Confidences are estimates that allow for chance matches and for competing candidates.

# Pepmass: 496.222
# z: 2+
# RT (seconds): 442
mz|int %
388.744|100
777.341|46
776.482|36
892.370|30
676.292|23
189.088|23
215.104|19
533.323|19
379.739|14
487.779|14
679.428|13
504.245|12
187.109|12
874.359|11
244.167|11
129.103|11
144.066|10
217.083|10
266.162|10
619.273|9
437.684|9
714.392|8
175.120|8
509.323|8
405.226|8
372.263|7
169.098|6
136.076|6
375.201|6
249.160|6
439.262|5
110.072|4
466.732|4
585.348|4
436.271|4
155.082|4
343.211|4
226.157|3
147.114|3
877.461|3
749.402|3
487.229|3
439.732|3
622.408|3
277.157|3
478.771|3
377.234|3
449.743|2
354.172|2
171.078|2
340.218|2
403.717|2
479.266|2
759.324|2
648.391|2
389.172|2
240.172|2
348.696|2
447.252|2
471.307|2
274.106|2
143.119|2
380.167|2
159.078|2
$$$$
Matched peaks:
mz,ion
175.120,y1
187.109,a2
215.104,b2
274.106,DTG internal
375.201,y3
380.167,y7-H2O(2+)
389.172,y7(2+)
437.684,y8-H2O(2+)
504.245,y4
619.273,y5
676.292,y6
759.324,y7-H2O
777.341,y7
874.359,y8-H2O
892.370,y8
Proposed peptides:
1. VDTGDEAER, 99%
Mods: none
Chemical formula: C38H62N12O19
Calculated monoisotopic mass: 990.4254 Da
Share of listed intensity explained: 32%
Measured neutral mass: 990.429 Da
Order not fixed by the main ion series: A7-E8

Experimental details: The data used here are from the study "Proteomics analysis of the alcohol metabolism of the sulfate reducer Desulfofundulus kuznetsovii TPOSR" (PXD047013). Material from Desulfofundulus sp. TPOSR was analysed. Protease for the digest: trypsin. Setup: Orbitrap Exploris 480, HCD.